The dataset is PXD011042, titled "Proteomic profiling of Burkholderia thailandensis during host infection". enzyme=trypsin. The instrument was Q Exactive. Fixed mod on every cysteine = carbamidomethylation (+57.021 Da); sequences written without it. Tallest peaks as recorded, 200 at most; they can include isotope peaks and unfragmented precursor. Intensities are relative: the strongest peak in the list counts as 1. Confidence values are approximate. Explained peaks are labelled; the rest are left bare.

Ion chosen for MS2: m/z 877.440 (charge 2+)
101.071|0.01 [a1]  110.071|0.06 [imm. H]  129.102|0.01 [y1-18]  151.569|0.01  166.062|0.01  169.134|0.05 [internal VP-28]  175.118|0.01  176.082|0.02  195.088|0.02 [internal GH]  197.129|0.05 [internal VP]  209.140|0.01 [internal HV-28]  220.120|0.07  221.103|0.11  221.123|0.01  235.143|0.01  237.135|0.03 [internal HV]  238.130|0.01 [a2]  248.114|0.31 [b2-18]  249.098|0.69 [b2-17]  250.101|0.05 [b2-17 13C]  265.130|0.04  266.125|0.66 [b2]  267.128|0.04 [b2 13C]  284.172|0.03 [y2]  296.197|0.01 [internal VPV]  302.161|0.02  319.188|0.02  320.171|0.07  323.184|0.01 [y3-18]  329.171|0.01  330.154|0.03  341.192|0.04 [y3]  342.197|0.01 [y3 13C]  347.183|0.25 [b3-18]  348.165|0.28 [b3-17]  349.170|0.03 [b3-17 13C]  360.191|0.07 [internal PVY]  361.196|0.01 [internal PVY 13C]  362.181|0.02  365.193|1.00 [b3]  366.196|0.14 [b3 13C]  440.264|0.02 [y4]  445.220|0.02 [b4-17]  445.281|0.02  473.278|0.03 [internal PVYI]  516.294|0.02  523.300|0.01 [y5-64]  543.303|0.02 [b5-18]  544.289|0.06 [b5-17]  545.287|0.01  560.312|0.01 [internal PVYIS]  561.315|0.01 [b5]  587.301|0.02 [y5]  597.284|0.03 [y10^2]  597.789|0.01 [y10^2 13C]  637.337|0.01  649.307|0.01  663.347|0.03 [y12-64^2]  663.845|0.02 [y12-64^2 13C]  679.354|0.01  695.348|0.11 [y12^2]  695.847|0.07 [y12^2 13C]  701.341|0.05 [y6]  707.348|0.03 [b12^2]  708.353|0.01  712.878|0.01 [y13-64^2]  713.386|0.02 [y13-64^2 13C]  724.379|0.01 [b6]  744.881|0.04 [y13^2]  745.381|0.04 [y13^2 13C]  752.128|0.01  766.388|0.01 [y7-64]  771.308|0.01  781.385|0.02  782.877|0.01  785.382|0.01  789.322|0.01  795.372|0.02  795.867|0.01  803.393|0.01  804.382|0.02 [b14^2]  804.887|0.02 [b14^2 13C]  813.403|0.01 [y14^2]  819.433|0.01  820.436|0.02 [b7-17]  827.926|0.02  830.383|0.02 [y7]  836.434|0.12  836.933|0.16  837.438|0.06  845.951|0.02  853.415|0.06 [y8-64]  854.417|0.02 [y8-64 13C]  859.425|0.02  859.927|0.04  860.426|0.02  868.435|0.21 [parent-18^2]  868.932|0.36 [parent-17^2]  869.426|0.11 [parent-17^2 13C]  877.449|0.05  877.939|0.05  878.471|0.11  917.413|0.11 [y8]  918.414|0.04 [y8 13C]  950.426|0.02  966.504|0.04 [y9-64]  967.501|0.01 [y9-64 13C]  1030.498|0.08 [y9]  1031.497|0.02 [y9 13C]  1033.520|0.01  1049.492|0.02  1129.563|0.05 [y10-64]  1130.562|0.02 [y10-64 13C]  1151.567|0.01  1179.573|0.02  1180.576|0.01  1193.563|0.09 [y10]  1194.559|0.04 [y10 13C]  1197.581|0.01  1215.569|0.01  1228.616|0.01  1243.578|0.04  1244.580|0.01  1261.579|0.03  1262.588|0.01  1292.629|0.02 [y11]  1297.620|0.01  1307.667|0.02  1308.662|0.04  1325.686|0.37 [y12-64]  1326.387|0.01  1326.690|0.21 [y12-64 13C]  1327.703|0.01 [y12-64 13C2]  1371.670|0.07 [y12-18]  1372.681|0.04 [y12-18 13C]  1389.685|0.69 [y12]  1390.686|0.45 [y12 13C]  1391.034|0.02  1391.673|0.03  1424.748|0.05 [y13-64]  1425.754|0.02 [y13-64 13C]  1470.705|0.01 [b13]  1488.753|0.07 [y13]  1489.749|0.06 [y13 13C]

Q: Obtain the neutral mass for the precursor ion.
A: Mass (neutral) 1752.865 Da, computed as (m/z − 1.00728) × 2.

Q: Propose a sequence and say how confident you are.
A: QHVPVYISENM(+15.99)VGHK - almost certain, 99%

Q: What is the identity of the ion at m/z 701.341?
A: m/z 701.341 = y6; the last 6 residues (NMVGHK), charge 1+.

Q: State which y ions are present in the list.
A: y2, y3, y4, y5, y6, y7, y8, y9, y10, y11, y12, y13 and y14.

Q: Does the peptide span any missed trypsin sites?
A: No missed cleavages.